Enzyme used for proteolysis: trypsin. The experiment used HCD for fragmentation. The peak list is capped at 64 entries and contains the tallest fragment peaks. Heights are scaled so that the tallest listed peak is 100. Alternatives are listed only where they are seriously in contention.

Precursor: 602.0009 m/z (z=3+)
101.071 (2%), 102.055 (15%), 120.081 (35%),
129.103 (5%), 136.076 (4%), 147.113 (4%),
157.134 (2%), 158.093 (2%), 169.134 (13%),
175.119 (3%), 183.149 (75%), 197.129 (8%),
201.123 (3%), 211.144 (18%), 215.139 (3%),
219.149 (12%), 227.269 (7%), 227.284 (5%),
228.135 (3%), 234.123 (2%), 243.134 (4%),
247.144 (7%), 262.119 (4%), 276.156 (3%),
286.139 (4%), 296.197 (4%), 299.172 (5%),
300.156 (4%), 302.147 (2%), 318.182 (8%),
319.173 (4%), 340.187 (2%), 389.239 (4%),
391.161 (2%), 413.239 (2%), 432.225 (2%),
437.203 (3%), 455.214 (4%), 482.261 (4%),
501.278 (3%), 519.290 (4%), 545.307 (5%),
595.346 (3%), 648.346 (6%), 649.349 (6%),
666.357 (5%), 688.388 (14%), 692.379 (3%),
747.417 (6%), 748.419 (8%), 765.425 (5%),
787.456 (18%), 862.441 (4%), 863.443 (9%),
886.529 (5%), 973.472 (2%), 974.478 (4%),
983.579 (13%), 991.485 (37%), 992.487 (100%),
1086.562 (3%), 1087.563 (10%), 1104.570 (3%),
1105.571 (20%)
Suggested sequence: FVAINFEPVVGEILEK (0.99)
Modified residues: none
Chemical formula: C86H134N18O24
Bond coverage: 11 of 15
Observed mass: 1802.981 Da
Residues whose order the peaks leave open: F1-V2, I4-N5, G11-I13
What each peak is: 102.055: E immonium, 120.081: F immonium, 129.103: y1-H2O, 147.113: y1, 219.149: a2, 247.144: b2, 276.156: y2, 286.139: int. VGE, 296.197: int. PVV, 299.172: int. AIN, 300.156: int. GEI, 318.182: b3, 389.239: y3, 391.161: int. NFE, 413.239: int. GEIL, 482.261: int. PVVGE, 545.307: b5, 595.346: int. PVVGEI, 688.388: y6, 692.379: b6, 787.456: y7, 886.529: y8, 983.579: y9